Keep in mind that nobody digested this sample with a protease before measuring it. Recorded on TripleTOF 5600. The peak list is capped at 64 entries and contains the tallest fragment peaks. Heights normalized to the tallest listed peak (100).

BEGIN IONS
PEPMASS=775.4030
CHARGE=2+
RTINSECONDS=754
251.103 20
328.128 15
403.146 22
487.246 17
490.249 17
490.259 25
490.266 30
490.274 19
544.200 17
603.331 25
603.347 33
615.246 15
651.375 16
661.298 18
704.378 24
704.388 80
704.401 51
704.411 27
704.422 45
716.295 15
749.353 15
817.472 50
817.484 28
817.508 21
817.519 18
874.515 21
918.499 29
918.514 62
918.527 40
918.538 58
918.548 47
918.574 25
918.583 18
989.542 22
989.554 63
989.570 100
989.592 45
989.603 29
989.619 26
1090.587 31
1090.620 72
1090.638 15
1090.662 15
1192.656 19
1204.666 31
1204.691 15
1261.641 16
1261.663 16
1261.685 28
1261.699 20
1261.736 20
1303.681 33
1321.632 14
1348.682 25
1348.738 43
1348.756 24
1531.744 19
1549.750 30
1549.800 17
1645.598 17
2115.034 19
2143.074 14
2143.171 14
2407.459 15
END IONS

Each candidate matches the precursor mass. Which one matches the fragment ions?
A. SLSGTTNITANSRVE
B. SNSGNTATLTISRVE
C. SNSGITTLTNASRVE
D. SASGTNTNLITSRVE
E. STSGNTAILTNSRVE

Option: B; peptide: SNSGNTATLTISRVE. A count of matched b and y ions gives 4 for A, 11 for B, 6 for C, 4 for D and 2 for E.

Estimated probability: 0.98
Interpreted peaks:
328.13 → b4-H2O
490.26 → y4
544.20 → b6-NH3
603.35 → y5
615.25 → b7-NH3
704.39 → y6
716.30 → b8-NH3
817.47 → y7
918.53 → y8
989.57 → y9
1090.62 → y10
1204.67 → y11
1261.69 → y12
1303.68 → b13
1348.68 → y13
1549.80 → p